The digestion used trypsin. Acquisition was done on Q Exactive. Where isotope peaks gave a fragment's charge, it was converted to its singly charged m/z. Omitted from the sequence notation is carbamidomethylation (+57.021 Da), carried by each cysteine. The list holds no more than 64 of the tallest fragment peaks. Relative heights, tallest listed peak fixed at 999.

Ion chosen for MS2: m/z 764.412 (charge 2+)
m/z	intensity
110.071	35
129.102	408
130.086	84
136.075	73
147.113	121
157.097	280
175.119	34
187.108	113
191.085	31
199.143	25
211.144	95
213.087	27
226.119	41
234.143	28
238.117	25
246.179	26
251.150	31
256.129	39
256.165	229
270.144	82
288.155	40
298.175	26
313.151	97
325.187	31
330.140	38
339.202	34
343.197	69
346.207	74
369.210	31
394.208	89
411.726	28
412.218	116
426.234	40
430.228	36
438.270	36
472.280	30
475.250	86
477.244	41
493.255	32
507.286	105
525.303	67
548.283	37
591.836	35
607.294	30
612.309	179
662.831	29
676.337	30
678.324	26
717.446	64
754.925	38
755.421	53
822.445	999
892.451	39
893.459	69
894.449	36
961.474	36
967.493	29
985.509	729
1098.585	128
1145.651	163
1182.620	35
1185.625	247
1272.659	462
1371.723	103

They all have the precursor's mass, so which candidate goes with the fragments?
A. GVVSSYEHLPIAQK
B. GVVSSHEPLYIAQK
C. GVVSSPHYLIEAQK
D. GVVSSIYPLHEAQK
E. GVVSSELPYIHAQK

D, that is, GVVSSIYPLHEAQK. How many b and y ions match? 11 for A, 11 for B, 12 for C, 17 for D and 11 for E.

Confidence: 99%
What each peak is:
110.071 imm(H)
129.102 a2
130.086 y1-NH3
136.075 imm(Y)
147.113 y1
157.097 b2
187.108 int VS
199.143 int VV
211.144 int PL
251.150 int LH
256.165 b3
270.144 int SSI-H2O
288.155 int SSI
325.187 b4-H2O
343.197 b4
346.207 y3
411.726 y7^2
412.218 b5-H2O
430.228 b5
475.250 y4
477.244 int PLHE
493.255 y8^2
525.303 b6-H2O
548.283 int PLHEA
612.309 y5
676.337 int PLHEAQ
822.445 y7
967.493 y8-H2O
985.509 y8
1098.585 y9
1182.620 b11
1185.625 y10
1272.659 y11
1371.723 y12